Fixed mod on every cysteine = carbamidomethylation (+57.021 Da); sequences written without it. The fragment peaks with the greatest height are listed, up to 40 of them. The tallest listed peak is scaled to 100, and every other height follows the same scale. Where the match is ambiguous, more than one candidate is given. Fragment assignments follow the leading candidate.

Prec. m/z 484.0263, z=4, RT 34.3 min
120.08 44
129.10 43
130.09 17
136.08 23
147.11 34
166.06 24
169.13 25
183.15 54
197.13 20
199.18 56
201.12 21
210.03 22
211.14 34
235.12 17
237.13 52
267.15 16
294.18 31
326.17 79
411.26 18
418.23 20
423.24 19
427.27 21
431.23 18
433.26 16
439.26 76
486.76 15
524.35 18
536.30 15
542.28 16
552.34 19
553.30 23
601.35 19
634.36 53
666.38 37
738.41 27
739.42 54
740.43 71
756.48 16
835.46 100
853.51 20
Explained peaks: {"147.11": "y1", "294.18": "y2", "601.35": "y5", "835.46": "y7", "418.23": "y7²⁺", "486.76": "y8²⁺", "536.30": "y9²⁺", "634.36": "y11²⁺", "423.24": "y11³⁺", "211.14": "b2", "439.26": "b4", "552.34": "b5", "666.38": "b6", "129.10": "y1-H2O", "130.09": "y1-NH3", "183.15": "a2", "411.26": "a4", "524.35": "a5", "169.13": "int PV-CO", "197.13": "int PV", "235.12": "int HP", "237.13": "int VH", "326.17": "int PLD", "433.26": "int PVVH", "542.28": "int PHGHI", "553.30": "int PLDIN", "120.08": "imm. F"}
Best candidate: LPLDINPVVHPHGHIFK, 98%
Precursor mass error: +1.4 ppm
Explained intensity: 70%
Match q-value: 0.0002
Taxon: Homo sapiens
Precursor neutral mass: 1932.076 Da

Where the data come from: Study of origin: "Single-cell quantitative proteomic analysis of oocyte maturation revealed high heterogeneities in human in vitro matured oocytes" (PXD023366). Sampled organism(s): Homo sapiens. Conditions of this sample: material: oocyte (single cell); time: metaphase II; treatment: in vivo maturation. Digestion was done with trypsin. Recorded with HCD fragmentation (instrument: Q Exactive HF).